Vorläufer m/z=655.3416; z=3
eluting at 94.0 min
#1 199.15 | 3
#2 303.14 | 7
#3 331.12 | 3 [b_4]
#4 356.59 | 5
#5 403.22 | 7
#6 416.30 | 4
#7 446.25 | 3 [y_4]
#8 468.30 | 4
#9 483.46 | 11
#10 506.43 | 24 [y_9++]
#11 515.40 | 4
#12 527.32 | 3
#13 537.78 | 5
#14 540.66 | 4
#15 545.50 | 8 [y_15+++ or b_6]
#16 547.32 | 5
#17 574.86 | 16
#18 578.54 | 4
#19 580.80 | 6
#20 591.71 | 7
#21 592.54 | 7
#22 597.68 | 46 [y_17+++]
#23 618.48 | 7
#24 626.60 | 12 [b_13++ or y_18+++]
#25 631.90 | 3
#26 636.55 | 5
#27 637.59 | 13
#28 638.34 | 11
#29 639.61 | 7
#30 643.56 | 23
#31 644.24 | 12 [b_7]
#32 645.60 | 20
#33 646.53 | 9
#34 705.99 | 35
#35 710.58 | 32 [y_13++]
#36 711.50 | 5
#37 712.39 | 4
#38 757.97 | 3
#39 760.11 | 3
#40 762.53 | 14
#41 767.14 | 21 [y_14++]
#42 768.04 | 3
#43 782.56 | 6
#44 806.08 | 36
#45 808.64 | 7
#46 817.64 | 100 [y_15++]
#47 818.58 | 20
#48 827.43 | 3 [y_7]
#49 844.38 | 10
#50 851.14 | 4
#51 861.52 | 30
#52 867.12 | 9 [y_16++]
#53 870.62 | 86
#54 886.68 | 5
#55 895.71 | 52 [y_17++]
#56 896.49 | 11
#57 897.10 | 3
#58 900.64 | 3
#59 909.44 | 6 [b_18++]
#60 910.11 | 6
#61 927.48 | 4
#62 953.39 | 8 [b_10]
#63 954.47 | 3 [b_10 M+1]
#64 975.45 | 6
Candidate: SSGVTLVHGDLADHESLVK
P(correct): 99%
Mods: none
Elemental formula: C84H138N24O30
Precursor error: +1.0 ppm
Intensity explained: 40%
Protein: Phenylcoumaran benzylic ether reductase Betv6 (KIW84_024590, A0A9D5BCX8)
Taxon: Pisum sativum
Observed mass: 1963.003 Da
Residues the ladder does not order: H8-D10, L11-A12, D13-E15, S16-V18

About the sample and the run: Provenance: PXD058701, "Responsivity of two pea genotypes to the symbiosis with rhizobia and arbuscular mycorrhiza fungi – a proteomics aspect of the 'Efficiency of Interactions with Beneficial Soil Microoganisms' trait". This one is from Lathyrus oleraceus. Sample details: strain: k-8274 (cv. Vendevil, highly responsive); material: root; treatment: Rhizobium leguminosarum bv. viciae RCAM 1026 + arbuscular mycorrhizal fungi; time: 4 weeks growth; medium: non-sterile soil. Digestion protease: trypsin. The measurements used LTQ Orbitrap as the mass spectrometer and CID for fragmentation. MS2 resolution: low (0.5 m/z tolerance).